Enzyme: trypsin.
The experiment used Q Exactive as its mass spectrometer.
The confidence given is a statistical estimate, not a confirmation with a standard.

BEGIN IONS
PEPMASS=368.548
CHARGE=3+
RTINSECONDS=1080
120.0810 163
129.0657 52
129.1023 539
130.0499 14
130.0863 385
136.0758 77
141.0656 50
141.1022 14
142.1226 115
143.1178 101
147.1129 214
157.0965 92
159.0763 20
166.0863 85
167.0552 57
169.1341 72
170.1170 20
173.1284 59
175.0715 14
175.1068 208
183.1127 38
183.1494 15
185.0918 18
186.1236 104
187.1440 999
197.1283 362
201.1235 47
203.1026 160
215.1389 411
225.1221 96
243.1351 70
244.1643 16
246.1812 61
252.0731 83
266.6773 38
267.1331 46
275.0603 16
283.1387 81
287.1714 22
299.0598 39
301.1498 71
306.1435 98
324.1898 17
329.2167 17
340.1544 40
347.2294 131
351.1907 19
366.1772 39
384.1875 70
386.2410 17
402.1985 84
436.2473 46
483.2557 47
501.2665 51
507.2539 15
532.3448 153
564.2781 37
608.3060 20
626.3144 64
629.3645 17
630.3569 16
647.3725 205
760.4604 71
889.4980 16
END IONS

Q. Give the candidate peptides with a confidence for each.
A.
1) TIELDGKTVK (0.99)

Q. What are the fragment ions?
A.
147.1129 → y(1) +K
246.1812 → y(2) +V
347.2294 → y(3) +T
532.3448 → y(5) +GK
266.6773 → y(5) 2+
647.3725 → y(6) +D
324.1898 → y(6) 2+
760.4604 → y(7) +L
889.4980 → y(8) +E
215.1389 → b(2) +TI
129.1023 → y(1)-H2O
130.0863 → y(1)-NH3
329.2167 → y(3)-H2O
629.3645 → y(6)-H2O
436.2473 → y(8)-H2O 2+
197.1283 → b(2)-H2O
187.1440 → a(2)
173.1284 → internal TV-CO
183.1127 → internal TV-H2O
186.1236 → internal GK
201.1235 → internal TV
225.1221 → internal IE-H2O
243.1351 → internal IE
287.1714 → internal GKT
301.1498 → internal DGK
386.2410 → internal GKTV
402.1985 → internal DGKT

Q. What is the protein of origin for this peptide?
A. GTP-binding protein ypt1 (CC77DRAFT_1011338, A0A177DE29, Alternaria alternata), residues 56 to 65 (shared; other genes: 3).

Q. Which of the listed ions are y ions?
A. y1, y2, y3, y5, y6, y7 and y8.

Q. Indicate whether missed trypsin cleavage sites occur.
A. The missed-cleavage count is 1, with no cut after K7.

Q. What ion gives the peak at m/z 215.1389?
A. The signal at m/z 215.1389 is annotated b(2): the first 2 residues (TI), charge 1+.